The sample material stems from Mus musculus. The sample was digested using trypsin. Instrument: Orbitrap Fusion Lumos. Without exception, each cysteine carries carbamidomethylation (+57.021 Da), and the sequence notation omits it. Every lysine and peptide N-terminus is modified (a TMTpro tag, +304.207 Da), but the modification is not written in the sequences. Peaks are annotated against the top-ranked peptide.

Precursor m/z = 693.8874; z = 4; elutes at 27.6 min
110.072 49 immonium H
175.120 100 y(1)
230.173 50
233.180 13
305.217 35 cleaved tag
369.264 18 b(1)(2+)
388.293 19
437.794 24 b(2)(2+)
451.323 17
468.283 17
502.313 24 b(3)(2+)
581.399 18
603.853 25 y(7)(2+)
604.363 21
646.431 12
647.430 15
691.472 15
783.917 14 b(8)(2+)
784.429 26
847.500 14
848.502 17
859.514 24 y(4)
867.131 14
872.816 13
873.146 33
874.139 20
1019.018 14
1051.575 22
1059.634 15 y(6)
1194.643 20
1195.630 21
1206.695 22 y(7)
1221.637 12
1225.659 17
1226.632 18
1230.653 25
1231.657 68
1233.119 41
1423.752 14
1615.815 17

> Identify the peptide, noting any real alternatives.
  KHEAFETDFTVHKDR 99%

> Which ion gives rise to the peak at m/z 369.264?
The signal at m/z 369.264 is annotated b(1)(2+): the first residue (K), charge 2+.

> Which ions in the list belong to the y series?
y1, y4, y6 and y7.

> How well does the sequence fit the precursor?
The expected m/z is 693.8867, making the error +1.0 ppm.

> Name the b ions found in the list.
b1, b2, b3 and b8.